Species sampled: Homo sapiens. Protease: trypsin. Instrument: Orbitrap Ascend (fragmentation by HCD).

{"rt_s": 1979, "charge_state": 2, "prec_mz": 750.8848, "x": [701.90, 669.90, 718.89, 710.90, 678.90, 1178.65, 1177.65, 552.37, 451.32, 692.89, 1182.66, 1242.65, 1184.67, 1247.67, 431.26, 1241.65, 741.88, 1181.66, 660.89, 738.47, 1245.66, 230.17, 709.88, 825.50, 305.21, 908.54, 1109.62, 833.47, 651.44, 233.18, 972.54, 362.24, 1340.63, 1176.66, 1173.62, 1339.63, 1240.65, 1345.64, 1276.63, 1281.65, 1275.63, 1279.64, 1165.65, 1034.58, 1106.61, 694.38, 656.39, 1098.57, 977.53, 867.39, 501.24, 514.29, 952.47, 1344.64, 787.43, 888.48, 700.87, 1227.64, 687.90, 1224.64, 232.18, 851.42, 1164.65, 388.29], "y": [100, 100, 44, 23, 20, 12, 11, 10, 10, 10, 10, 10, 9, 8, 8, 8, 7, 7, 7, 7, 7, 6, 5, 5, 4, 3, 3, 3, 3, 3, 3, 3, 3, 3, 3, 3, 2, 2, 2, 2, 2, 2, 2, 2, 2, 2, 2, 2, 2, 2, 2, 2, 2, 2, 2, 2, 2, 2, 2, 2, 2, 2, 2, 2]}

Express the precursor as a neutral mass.
1499.755 Da. Working: subtract the proton mass 1.00728 from the m/z, then multiply by 2.

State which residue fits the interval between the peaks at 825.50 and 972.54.
Delta = 147.04; match: methionine (M) with oxidation (residue mass 147.04).

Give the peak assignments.
* 451.32 = y1
* 552.37 = y2
* 651.44 = y3
* 738.47 = y4
* 825.50 = y5
* 972.54 = y6
* 362.24 = b1
* 908.54 = y6-CH4SO
* 431.26 = b2-H3PO4
* 851.42 = b6-H3PO4
* 952.47 = b7-H3PO4
* 501.24 = a2
* 701.90 = parent-H3PO4++
* 718.89 = parent-CH4SO++
* 741.88 = parent-H2O++
* 305.21 = tag ion

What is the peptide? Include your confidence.
[+304.2071]-GS[+79.9663]M[+15.9949]SSVTK[+304.2071] (prob. 99%)

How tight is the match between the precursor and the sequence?
By calculation the m/z is 750.8849, which means an error of -0.1 ppm.

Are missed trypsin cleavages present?
There are none.